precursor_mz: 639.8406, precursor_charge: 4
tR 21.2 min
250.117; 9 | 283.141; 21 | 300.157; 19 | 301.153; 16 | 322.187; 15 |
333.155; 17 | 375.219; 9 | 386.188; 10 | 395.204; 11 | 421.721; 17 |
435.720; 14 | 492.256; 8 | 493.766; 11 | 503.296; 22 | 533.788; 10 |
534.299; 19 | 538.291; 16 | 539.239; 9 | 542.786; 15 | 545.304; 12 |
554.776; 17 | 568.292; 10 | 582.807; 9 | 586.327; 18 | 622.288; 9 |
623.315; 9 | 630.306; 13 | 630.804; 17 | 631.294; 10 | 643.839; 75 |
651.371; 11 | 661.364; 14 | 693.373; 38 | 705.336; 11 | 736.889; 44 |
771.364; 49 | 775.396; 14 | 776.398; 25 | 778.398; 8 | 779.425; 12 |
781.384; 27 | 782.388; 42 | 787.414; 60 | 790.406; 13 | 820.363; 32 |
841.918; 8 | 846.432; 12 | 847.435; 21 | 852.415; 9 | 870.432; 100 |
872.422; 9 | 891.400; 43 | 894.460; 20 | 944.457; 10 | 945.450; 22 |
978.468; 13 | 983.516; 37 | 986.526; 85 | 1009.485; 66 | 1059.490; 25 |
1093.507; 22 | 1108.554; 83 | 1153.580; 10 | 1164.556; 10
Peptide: AGLREEDVITSVN[Deamidated]GKPVESAGGLTR
Confidence: 90%
Competing matches: none
PTMs: deamidation on N13
Mass error: +5.5 ppm
Intensity explained: 43%
Cleavages seen: 11 of 24
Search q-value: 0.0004
Organism: Myxococcus xanthus
Measured neutral mass: 2555.333 Da
Stretches of unproven order: A1-D7, G14-K15, P16-V17, S19-A20, G21-R25
Assigned peaks: 870.432 (b8) | 986.526 (y10) | 643.839 (y13^2) | 787.414 (y16^2) | 771.364 (b7) | 736.889 (y15^2) | 693.373 (y14^2) | 983.516 (b9) | 503.296 (y5) | 586.327 (y12^2) | 301.153 (internal-N[Deamidated]GK) | 542.786 (b10^2) | 435.720 (b8^2) | 661.364 (y7) | 790.406 (y8) | 493.766 (y10^2) | 1153.580 (b11-18) | 386.188 (b7^2) | 852.415 (b8-18)

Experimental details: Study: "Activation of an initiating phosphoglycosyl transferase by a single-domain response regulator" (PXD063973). The sample is from Myxococcus xanthus DK 1622. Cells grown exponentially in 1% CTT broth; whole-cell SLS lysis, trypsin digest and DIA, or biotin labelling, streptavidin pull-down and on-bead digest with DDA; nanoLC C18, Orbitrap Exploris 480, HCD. Recorded for this sample: strain: DK1622 background; material: cells. Protease for the digest: trypsin. Recorded with HCD fragmentation (instrument: Orbitrap Exploris 480).